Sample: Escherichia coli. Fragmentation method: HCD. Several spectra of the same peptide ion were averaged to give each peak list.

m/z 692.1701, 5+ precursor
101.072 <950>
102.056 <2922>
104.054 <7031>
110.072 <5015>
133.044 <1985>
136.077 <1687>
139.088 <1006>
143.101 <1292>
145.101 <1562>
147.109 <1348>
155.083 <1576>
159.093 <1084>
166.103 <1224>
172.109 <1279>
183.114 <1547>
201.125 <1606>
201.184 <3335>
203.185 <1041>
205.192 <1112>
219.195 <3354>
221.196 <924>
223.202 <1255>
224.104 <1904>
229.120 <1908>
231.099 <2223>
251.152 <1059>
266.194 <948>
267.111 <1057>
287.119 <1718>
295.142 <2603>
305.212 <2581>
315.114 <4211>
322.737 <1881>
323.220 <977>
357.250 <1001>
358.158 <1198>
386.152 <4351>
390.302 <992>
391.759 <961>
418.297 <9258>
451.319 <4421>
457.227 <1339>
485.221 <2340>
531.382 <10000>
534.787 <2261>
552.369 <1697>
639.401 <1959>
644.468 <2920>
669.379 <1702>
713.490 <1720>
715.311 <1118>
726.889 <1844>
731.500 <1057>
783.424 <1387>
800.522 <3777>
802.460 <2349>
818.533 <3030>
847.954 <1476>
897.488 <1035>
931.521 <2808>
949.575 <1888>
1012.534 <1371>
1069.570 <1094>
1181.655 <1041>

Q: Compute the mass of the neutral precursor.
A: 3455.814 Da, from (m/z − 1.00728) × 5.

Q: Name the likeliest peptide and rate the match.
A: [iTRAQ8plex]-ILLSSMPGC[Carbamidomethyl]AVTEVEIDGVLHEYSTK[iTRAQ8plex], probability 0.99

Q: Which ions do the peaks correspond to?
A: 102.056 E immonium, 104.054 M immonium, 110.072 H immonium, 133.044 C(cam) immonium, 136.077 Y immonium, 155.083 internal PG, 183.114 internal LS-H2O, 201.125 internal LS, 229.120 internal EV, 231.099 internal TE, 251.152 internal LH, 267.111 internal HE, 305.212 cleaved tag, 315.114 internal PGC[Carbamidomethyl], 358.158 internal EVE, 386.152 internal PGC[Carbamidomethyl]A, 390.302 a1, 418.297 b1, 451.319 y1, 457.227 internal VEID, 485.221 internal PGC[Carbamidomethyl]AV, 531.382 b2, 534.787 y6++, 552.369 y2, 639.401 y3, 644.468 b3, 669.379 y9++, 713.490 b4-H2O, 726.889 y10++, 731.500 b4, 783.424 y11++, 800.522 b5-H2O, 802.460 y4, 818.533 b5, 847.954 y12++, 897.488 y13++, 949.575 b6, 1012.534 y15++, 1181.655 y7

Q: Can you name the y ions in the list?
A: y1, y2, y3, y4, y6, y7, y9, y10, y11, y12, y13 and y15.

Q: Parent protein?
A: DNA-directed RNA polymerase subunit alpha (rpoA, P0A7Z4), residues 46 to 71.

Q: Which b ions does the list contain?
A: b1, b2, b3, b4, b5 and b6.

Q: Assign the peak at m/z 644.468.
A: The peak at m/z 644.468 is the ion b3, which here means the first 3 residues (ILL), charge 1+.